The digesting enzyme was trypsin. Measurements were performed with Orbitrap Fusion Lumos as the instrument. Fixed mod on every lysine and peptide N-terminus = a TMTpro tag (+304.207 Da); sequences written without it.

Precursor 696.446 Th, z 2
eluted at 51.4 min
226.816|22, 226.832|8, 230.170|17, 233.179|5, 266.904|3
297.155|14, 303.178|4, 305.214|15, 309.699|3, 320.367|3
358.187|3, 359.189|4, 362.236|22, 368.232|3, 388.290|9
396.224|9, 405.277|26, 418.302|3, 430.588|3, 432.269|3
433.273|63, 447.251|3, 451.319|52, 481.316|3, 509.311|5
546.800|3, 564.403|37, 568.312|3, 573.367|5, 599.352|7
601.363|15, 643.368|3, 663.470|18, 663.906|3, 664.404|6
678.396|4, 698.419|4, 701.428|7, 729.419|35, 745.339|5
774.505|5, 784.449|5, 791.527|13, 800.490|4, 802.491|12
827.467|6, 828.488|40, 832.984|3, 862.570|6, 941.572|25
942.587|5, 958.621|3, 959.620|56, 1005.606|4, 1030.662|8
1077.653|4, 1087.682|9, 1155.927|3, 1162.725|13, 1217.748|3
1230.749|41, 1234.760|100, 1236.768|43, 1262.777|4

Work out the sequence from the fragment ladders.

Precursor m/z = 696.446, charge = 2+, neutral mass = 1390.877 Da.

Beginning at water plus a proton (19.018), read the y ions from the C-terminus:
y1 451.319: +432.301 = K(+304.21)
y2 564.403: +113.084 = L/I
y3 663.470: +99.067 = V
y4 791.527: +128.057 = Q
y5 862.570: +71.043 = A
y6 959.620: +97.050 = P
y7 1030.662: +71.042 = A
Last y ion to whole peptide (MH+): 361.22 = G with the terminal +304.21

The b-ion series, read from the N-terminus, with a start of 1.007 (one proton):
b1 362.236: +361.229 = G with the terminal +304.21
b2 433.273: +71.037 = A
b4 601.363: +168.090 = a gap that may be A + P (this step gives no order)
b5 729.419: +128.056 = Q
b6 828.488: +99.069 = V
b7 941.572: +113.084 = L/I
From the last b ion to the whole peptide (MH+ - H2O): 432.30 = K(+304.21)

The assignment is GAPAQVIK, and calculation gives its mass as 1390.879 Da. Telling L from I takes more than these masses.

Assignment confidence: high, 99%
Ions assigned: 297.155 int(PAQ), 305.214 tag ion, 362.236 b1, 396.224 int(PAQV), 405.277 a2, 433.273 b2, 451.319 y1, 509.311 int(PAQVI), 564.403 y2, 573.367 a4, 601.363 b4, 663.470 y3, 701.428 a5, 729.419 b5, 774.505 y4-17, 791.527 y4, 800.490 a6, 828.488 b6, 862.570 y5, 941.572 b7, 942.587 y6-17, 959.620 y6, 1030.662 y7